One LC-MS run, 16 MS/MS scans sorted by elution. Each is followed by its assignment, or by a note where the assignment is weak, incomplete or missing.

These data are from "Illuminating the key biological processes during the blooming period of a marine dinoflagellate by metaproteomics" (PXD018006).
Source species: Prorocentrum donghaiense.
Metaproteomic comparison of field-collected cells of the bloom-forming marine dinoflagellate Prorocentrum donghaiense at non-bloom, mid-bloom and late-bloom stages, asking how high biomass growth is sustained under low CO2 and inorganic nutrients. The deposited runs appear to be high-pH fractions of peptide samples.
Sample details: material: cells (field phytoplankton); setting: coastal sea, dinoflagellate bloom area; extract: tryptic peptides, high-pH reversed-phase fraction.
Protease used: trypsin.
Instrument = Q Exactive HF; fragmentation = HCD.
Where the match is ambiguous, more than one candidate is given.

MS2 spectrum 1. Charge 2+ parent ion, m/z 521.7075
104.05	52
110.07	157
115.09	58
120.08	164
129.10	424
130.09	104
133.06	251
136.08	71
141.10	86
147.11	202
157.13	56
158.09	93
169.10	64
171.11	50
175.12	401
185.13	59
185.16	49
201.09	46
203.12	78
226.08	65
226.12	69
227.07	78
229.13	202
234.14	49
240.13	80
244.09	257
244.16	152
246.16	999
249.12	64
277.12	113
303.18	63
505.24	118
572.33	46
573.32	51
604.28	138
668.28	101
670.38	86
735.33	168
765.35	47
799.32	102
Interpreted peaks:
y(1)+	175.12
y(3)+	303.18
y(6)+	668.28
y(7)+	799.32
b(2)+	244.09
y(1)-NH3+	158.09
y(6)-CH4SO+	604.28
y(7)-CH4SO+	735.33
b(2)-H2O+	226.08
b(2)-NH3+	227.07
immonium M	104.05
First choice: DQMSM[Oxidation]MAGR
Match confidence: uncertain
Also possible: DQMSMM[Oxidation]AGR [uncertain]
The peaks do not settle the modification site.
Observed mass: 1041.400 Da

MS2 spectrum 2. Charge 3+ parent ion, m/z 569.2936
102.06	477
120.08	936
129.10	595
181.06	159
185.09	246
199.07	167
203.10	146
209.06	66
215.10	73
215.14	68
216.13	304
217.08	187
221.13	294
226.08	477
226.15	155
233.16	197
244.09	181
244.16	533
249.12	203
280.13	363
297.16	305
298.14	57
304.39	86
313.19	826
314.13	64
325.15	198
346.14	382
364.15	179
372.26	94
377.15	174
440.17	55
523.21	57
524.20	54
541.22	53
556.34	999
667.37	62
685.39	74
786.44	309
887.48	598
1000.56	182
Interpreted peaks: none made
First choice: no reliable match
Observed mass: 1704.859 Da

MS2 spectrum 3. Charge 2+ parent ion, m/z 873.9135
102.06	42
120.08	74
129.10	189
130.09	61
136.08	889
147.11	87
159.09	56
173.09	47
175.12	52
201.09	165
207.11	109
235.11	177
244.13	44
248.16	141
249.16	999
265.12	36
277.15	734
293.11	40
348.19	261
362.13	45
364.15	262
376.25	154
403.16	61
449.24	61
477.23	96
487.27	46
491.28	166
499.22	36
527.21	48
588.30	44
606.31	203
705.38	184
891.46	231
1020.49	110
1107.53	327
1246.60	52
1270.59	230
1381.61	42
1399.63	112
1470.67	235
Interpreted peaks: none made
First choice: no peptide assigned
Observed mass: 1745.812 Da

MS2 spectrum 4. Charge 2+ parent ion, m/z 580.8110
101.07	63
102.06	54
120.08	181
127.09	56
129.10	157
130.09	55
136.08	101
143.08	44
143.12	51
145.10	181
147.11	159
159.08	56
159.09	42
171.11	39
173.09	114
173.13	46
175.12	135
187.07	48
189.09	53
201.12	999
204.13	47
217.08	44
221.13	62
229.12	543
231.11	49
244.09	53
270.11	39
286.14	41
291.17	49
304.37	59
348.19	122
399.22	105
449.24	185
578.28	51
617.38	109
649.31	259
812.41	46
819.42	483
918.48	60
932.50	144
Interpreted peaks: none made
First choice: unknown
Observed mass: 1159.607 Da

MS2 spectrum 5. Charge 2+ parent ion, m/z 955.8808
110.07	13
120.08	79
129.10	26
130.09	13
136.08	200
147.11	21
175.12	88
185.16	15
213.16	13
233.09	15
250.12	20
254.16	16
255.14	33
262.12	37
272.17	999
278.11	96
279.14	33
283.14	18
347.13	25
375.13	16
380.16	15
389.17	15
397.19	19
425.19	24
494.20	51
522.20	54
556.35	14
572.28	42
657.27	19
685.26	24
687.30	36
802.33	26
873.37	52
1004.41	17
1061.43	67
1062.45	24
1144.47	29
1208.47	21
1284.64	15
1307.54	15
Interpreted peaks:
y(1)+	175.12
y(2)+	272.17
y(5)+	572.28
y(6)+	687.30
y(7)+	802.33
y(8)+	873.37
y(9)+	1004.41
y(10)+	1061.43
y(11)+	1208.47
b(3)+	278.11
y(2)-H2O+	254.16
y(2)-NH3+	255.14
y(11)-CH4SO+	1144.47
b(5)-NH3+	522.20
b(6)-NH3+	685.26
a(3)+	250.12
int. FN	262.12
int. GMAD	375.13
immonium F	120.08
immonium Y	136.08
First choice: GGYFNYM[Oxidation]GMADDANDPR at M+1
Match confidence: secure
Molecular formula: C80H112N22O29S2; Theoretical neutral mass: 1908.7407 Da; Observed mass: 1909.747 Da (M+1 peak)

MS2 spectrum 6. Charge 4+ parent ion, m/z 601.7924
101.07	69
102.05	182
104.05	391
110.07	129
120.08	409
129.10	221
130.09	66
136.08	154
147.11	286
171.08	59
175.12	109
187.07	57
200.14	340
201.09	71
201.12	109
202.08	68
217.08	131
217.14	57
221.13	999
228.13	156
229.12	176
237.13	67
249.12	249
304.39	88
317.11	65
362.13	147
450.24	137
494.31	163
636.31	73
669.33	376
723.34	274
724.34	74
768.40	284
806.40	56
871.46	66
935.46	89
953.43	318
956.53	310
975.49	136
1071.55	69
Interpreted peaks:
y(1)+	147.11
y(4)+	494.31
y(8)+	956.53
y(9)+	1071.55
b(2)+	217.08
y(1)-H2O+	129.10
y(1)-NH3+	130.09
int. DSN	317.11
immonium E	102.05
immonium M	104.05
immonium H	110.07
First choice: TDAEAATMIDSNIDPIDHPHIK
Match confidence: uncertain
Observed mass: 2403.140 Da

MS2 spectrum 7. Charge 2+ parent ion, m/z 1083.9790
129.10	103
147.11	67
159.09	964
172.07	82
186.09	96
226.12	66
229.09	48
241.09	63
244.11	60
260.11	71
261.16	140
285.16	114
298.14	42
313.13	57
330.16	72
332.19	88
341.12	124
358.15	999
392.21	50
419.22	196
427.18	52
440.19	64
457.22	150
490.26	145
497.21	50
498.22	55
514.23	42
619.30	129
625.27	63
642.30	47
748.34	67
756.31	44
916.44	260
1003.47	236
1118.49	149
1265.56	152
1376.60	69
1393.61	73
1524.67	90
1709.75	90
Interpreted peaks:
y(1)+	147.11
y(2)+	261.16
y(3)+	332.19
y(4)+	419.22
y(5)+	490.26
y(6)+	619.30
y(7)+	748.34
y(9)+	916.44
y(10)+	1003.47
y(11)+	1118.49
y(12)+	1265.56
y(13)+	1393.61
y(14)+	1524.67
y(16)+	1709.75
b(2)+	172.07
b(3)+	358.15
b(4)+	457.22
b(5)+	514.23
b(6)+	642.30
y(1)-H2O+	129.10
y(13)-NH3+	1376.60
b(3)-NH3+	341.12
b(4)-NH3+	440.19
b(5)-NH3+	497.21
b(6)-NH3+	625.27
b(7)-NH3+	756.31
a(3)+	330.16
int. GQ	186.09
int. GW	244.11
int. QM	260.11
int. VGQ	285.16
int. PAE	298.14
int. PAEE	427.18
int. PAEEA	498.22
immonium W	159.09
First choice: NGWVGQMQFDSPAEEASANK at M+1
Match confidence: secure
Molecular formula: C92H136N26O33S; Theoretical neutral mass: 2164.9484 Da; Observed mass: 2165.943 Da (M+1 peak)

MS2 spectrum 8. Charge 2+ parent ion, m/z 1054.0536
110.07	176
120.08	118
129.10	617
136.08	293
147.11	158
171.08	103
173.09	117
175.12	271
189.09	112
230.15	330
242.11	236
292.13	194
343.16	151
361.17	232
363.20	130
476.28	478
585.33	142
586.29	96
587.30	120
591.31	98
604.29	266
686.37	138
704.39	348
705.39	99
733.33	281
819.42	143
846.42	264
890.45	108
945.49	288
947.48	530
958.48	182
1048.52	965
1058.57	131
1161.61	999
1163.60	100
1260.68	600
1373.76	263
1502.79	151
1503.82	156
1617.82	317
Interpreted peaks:
y(1)+	175.12
y(3)+	363.20
y(4)+	476.28
y(5)+	591.31
y(6)+	704.39
y(7)+	819.42
y(8)+	890.45
y(9)+	947.48
y(10)+	1048.52
y(11)+	1161.61
y(12)+	1260.68
y(13)+	1373.76
y(14)+	1502.79
y(15)+	1617.82
b(2)+	189.09
b(4)+	361.17
b(6)+	604.29
b(7)+	733.33
b(8)+	846.42
b(9)+	945.49
b(10)+	1058.57
b(2)-H2O+	171.08
b(3)-H2O+	242.11
b(4)-H2O+	343.16
b(6)-H2O+	586.29
int. TA	173.09
int. TK	230.15
First choice: STATKDELVITGADIDLTSR at M+1
Match confidence: uncertain
Also possible: STATKDELIVTGADIDLTSR at M+1 [outside chance]
The peaks leave doubt about the order of one residue pair.
Observed mass: 2106.093 Da (M+1 peak)

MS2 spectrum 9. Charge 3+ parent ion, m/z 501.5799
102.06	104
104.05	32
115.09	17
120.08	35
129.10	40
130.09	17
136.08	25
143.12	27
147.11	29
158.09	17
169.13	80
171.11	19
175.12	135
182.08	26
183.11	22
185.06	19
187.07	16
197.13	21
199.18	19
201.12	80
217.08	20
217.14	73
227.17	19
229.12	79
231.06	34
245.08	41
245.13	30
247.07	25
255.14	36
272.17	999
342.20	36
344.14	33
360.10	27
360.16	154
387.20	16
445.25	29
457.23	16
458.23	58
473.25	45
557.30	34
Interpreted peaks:
y(1)+	175.12
y(2)+	272.17
y(3)+	387.20
y(4)+	458.23
y(5)+	557.30
b(2)+	245.13
b(3)+	360.16
b(4)+	473.25
y(1)-NH3+	158.09
y(2)-NH3+	255.14
a(2)+	217.14
a(4)+	445.25
int. VA-CO	143.12
int. VA	171.11
int. AD	187.07
int. LL-CO	199.18
int. DL-CO	201.12
int. DE-CO	217.08
int. LL	227.17
int. DL	229.12
int. DD	231.06
int. DE	245.08
int. MD	247.07
int. DLL	342.20
int. LDD	344.14
int. DDE	360.10
int. DLLD	457.23
immonium E	102.06
immonium M	104.05
First choice: IMDLLDDEVADPR at M+1
Match confidence: secure
Molecular formula: C63H104N16O24S; Theoretical neutral mass: 1500.7130 Da; Observed mass: 1501.718 Da (M+1 peak)

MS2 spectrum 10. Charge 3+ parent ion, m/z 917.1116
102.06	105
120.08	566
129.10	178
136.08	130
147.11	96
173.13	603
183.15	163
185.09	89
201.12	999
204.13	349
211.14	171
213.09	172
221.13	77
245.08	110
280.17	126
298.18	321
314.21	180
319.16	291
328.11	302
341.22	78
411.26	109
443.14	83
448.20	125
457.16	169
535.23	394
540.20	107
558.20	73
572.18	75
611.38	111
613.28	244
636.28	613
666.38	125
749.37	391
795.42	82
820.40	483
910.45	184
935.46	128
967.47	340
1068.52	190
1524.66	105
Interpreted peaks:
y(1)+	147.11
y(2)+	204.13
y(3)+	319.16
y(4)+	448.20
y(5)+	535.23
y(6)+	636.28
y(7)+	749.37
y(8)+	820.40
y(9)+	967.47
y(10)+	1068.52
y(14)+	1524.66
b(2)+	201.12
b(3)+	314.21
b(4)+	411.26
b(6)+	611.38
y(1)-H2O+	129.10
a(2)+	173.13
int. LP-CO	183.15
int. SP	185.09
int. LP	211.14
int. DP	213.09
int. ED	245.08
int. PLS-H2O	280.17
int. PLS	298.18
int. DPD	328.11
int. DPDD	443.14
int. EDPD	457.16
int. PDDET	558.20
int. PTGIED	613.28
immonium E	102.06
immonium F	120.08
First choice: TVLPLSPTGIEDPDDETFALTSEDGK at M+2
Match confidence: secure
Molecular formula: C119H187N27O47; Theoretical neutral mass: 2746.3073 Da; Observed mass: 2748.313 Da (M+2 peak)

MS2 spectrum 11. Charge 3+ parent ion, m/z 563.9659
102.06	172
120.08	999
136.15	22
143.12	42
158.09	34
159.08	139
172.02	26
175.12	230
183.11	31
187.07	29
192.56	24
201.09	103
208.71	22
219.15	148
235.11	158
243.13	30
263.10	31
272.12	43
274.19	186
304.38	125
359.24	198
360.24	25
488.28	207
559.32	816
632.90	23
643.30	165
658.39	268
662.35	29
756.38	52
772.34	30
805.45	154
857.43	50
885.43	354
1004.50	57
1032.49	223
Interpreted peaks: none made
First choice: unknown
Observed mass: 1688.876 Da

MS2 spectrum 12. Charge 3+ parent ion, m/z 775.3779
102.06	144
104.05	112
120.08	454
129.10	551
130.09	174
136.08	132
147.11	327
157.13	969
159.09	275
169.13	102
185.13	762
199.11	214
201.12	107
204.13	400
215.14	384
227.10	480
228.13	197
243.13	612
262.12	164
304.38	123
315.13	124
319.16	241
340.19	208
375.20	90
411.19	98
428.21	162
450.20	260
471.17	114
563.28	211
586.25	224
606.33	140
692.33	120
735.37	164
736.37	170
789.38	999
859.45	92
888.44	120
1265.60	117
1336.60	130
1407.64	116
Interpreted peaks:
y(1)+	147.11
y(2)+	204.13
y(3)+	319.16
y(4)+	450.20
y(5)+	563.28
y(6)+	692.33
y(7)+	789.38
y(8)+	888.44
y(11)+	1265.60
b(2)+	185.13
b(11)+	1336.60
y(1)-H2O+	129.10
y(1)-NH3+	130.09
a(2)+	157.13
int. PE-CO	199.11
int. LE-CO	215.14
int. PE	227.10
int. LE	243.13
int. PEI	340.19
int. PEIMD	586.25
immonium E	102.06
immonium M	104.05
immonium Y	136.08
immonium W	159.09
First choice: ALLEDDSWKYDVVPEIMDGK at M+1
Match confidence: secure
Molecular formula: C104H159N23O35S; Theoretical neutral mass: 2322.1090 Da; Observed mass: 2323.112 Da (M+1 peak)

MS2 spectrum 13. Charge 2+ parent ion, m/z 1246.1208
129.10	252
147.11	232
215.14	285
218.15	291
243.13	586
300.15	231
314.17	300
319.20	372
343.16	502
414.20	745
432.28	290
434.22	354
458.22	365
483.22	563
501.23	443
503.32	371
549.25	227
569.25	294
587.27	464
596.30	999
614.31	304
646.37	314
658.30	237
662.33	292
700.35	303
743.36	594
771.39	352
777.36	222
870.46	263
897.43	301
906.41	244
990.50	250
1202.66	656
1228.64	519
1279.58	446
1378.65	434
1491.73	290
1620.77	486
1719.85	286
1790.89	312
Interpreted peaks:
y(1)+	147.11
y(2)+	218.15
y(3)+	319.20
y(4)+	434.22
y(5)+	549.25
y(6)+	662.33
y(7)+	777.36
y(8)+	906.41
y(11)+	1279.58
y(12)+	1378.65
y(13)+	1491.73
y(14)+	1620.77
y(15)+	1719.85
y(16)+	1790.89
b(2)+	243.13
b(3)+	314.17
b(5)+	458.22
b(6)+	587.27
b(7)+	700.35
b(8)+	771.39
b(9)+	870.46
y(1)-H2O+	129.10
b(6)-H2O+	569.25
a(2)+	215.14
int. GEL	300.15
First choice: LEASGELAVEIVNMKEDLDDTAK at M+1
Match confidence: secure
Molecular formula: C105H176N26O41S; Theoretical neutral mass: 2489.2207 Da; Observed mass: 2490.227 Da (M+1 peak)

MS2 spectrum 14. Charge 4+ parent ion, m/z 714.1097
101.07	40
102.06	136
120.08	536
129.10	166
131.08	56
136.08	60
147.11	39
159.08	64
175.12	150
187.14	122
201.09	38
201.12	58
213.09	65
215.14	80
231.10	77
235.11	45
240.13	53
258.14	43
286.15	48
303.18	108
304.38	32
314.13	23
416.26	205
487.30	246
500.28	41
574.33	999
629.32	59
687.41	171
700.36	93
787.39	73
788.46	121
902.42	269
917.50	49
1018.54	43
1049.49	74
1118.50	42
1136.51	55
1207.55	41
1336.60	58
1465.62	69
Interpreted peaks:
y(1)+	175.12
y(2)+	303.18
y(3)+	416.26
y(4)+	487.30
y(5)+	574.33
y(6)+	687.41
y(7)+	788.46
y(8)+	917.50
y(9)+	1018.54
y(2)-NH3+	286.15
int. AS-CO	131.08
int. AS	159.08
int. LT-CO	187.14
int. EA	201.09
int. LS	201.12
int. TE-H2O	213.09
int. LT	215.14
int. TE	231.10
int. EK-H2O	240.13
int. EK	258.14
immonium Q	101.07
immonium E	102.06
immonium F	120.08
First choice: IRGEEASDFAQEEKELTETLSAIQR at M+3
Match confidence: probable
Molecular formula: C120H196N34O46; Theoretical neutral mass: 2849.4043 Da; Observed mass: 2852.410 Da (M+3 peak)

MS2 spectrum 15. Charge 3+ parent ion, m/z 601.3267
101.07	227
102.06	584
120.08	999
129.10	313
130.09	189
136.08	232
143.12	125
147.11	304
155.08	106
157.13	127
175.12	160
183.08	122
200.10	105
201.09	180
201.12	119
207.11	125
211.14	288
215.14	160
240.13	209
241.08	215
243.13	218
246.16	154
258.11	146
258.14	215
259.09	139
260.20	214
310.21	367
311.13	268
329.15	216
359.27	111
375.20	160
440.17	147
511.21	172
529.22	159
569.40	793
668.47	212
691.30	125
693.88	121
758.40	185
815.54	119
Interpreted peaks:
y(1)+	147.11
y(2)+	260.20
y(3)+	359.27
y(5)+	569.40
y(6)+	668.47
y(7)+	815.54
b(2)+	201.09
b(3)+	329.15
b(5)+	529.22
y(1)-H2O+	129.10
y(1)-NH3+	130.09
b(2)-H2O+	183.08
b(3)-H2O+	311.13
b(4)-H2O+	440.17
b(5)-H2O+	511.21
a(1)+	102.06
int. AQ	200.10
int. PL	211.14
int. IE-CO	215.14
int. EE-H2O	241.08
int. IE	243.13
int. QE	258.11
int. EE	259.09
int. VPL	310.21
immonium Q	101.07
immonium F	120.08
First choice: EAQEAIEESFVPLVLK
Match confidence: secure
Molecular formula: C82H132N18O27; Theoretical neutral mass: 1800.9509 Da; Observed mass: 1800.958 Da

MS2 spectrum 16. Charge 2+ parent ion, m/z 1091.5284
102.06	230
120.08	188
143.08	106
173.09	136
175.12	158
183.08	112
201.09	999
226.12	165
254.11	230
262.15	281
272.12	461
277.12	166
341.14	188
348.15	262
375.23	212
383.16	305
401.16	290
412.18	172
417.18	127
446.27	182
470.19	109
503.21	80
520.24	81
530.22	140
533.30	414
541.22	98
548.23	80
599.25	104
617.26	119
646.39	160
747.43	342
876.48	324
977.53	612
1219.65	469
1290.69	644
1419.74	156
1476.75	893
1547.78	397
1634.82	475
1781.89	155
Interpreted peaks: none made
First choice: none found
Observed mass: 2181.042 Da